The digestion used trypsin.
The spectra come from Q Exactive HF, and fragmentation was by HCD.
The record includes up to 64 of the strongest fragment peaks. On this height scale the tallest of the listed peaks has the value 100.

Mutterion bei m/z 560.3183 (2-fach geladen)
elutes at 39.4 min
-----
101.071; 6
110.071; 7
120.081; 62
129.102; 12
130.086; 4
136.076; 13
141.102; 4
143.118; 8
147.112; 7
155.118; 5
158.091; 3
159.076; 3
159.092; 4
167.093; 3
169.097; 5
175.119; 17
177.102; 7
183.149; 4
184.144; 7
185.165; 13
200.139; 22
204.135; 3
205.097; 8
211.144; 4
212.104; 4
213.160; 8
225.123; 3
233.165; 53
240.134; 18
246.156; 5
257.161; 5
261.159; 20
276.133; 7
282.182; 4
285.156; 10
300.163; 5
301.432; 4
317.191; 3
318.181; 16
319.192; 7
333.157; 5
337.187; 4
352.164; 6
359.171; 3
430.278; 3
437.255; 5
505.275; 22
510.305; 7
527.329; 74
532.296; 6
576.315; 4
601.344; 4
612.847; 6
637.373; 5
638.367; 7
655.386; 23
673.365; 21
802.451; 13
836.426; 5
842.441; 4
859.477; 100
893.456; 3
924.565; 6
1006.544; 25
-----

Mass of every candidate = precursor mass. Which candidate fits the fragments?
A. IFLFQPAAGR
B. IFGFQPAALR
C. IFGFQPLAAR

Answer: C
Matches among the b and y ions: 5 for A, 9 for B and 11 for C.

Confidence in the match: firm, 99%
Peak identities: 101.071 -> imm Q; 120.081 -> imm F; 158.091 -> y1-NH3; 175.119 -> y1; 177.102 -> FG-CO internal; 183.149 -> PL-CO internal; 205.097 -> FG internal; 211.144 -> PL internal; 233.165 -> a2; 246.156 -> y2; 261.159 -> b2; 276.133 -> FQ internal; 282.182 -> PLA internal; 300.163 -> y3-NH3; 317.191 -> y3; 318.181 -> b3; 333.157 -> GFQ internal; 352.164 -> FGF internal; 430.278 -> y4; 510.305 -> y5-NH3; 527.329 -> y5; 638.367 -> y6-NH3; 655.386 -> y6; 802.451 -> y7; 859.477 -> y8; 1006.544 -> y9